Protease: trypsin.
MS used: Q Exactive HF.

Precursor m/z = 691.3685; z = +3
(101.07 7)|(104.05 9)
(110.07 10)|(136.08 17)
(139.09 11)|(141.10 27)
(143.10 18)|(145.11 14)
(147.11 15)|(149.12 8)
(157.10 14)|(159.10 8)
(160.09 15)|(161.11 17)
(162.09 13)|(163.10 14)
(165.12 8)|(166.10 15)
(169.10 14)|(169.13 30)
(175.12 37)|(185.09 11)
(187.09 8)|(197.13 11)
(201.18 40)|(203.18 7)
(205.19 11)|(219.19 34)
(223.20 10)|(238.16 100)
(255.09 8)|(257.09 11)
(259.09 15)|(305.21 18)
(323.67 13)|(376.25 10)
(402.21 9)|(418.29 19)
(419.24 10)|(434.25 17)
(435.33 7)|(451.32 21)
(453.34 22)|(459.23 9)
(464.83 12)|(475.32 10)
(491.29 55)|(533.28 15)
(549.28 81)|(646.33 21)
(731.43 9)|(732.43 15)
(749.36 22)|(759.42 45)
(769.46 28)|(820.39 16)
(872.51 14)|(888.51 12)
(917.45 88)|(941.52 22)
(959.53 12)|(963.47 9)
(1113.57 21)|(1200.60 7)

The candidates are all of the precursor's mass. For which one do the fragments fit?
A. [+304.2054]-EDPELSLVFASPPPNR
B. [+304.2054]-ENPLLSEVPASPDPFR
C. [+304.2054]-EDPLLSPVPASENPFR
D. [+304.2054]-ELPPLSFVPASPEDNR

Option: C; peptide: [+304.2054]-EDPLLSPVPASENPFR. In terms of matched b and y ions, the counts are 4 for A, 3 for B, 15 for C and 2 for D.

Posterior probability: 99%
Identified fragments: y1 (175.12), y3 (419.24), y4 (533.28), y6 (749.36), y7 (820.39), y8 (917.45), y8^2 (459.23), y10 (1113.57), y11 (1200.60), b1 (434.25), b2 (549.28), b3 (646.33), b4 (759.42), b5 (872.51), b6 (959.53), y3-17 (402.21), b6-18 (941.52), tag ion (305.21)